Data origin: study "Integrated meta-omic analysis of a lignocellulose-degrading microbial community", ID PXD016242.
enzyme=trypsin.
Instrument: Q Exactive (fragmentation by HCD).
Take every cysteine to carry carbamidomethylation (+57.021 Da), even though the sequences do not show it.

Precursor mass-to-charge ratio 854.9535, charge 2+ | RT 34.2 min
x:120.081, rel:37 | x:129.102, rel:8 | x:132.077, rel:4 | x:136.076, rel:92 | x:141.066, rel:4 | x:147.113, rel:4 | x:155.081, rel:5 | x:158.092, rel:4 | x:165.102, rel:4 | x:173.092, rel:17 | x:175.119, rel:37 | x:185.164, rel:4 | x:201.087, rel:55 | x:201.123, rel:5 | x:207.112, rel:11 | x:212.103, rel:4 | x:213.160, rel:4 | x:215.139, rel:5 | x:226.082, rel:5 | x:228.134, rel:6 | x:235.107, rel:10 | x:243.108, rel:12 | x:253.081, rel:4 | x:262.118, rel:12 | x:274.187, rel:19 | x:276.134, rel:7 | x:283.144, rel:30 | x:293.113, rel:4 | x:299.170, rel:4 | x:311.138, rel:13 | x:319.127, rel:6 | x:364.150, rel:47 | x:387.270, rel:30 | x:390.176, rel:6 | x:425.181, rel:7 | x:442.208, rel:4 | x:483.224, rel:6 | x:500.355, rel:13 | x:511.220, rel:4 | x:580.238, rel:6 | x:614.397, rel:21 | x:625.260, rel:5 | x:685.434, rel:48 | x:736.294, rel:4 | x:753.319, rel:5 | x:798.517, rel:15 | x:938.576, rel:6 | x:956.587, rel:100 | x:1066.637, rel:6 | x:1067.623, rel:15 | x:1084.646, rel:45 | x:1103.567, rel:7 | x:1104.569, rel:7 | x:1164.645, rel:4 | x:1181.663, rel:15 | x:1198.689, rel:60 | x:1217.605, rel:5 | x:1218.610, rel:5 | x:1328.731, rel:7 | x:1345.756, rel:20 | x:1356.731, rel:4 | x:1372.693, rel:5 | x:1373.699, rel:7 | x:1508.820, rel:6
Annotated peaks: [(175.12, "y(1)"), (274.19, "y(2)"), (387.27, "y(3)"), (500.36, "y(4)"), (614.40, "y(5)"), (685.43, "y(6)"), (798.52, "y(7)"), (956.59, "y(9)"), (1084.65, "y(10)"), (1198.69, "y(11)"), (1345.76, "y(12)"), (1508.82, "y(13)"), (201.09, "b(2)"), (364.15, "b(3)"), (511.22, "b(4)"), (625.26, "b(5)"), (753.32, "b(6)"), (158.09, "y(1)-NH3"), (938.58, "y(9)-H2O"), (1066.64, "y(10)-H2O"), (1067.62, "y(10)-NH3"), (1181.66, "y(11)-NH3"), (1328.73, "y(12)-NH3"), (736.29, "b(6)-NH3"), (173.09, "a(2)"), (483.22, "a(4)"), (185.16, "int IV-CO"), (213.16, "int IV"), (228.13, "int NI"), (243.11, "int NQ"), (262.12, "int FN"), (283.14, "int YF-CO"), (293.11, "int EY"), (299.17, "int LAN"), (311.14, "int YF"), (390.18, "int FNQ"), (425.18, "int YFN"), (120.08, "Imm-F"), (136.08, "Imm-Y")]
Candidate peptides:
- AEYFNQTGLANIIVR 0.99
PTMs: none
Matched intensity: 86%
Backbone bonds with an ion: 12 of 14
Protein match: DNA sulfur modification protein DndB (Cthe_1151, A3DEK4)
Measured neutral mass: 1707.892 Da
Residues the ladder does not order: A1-E2, T7-G8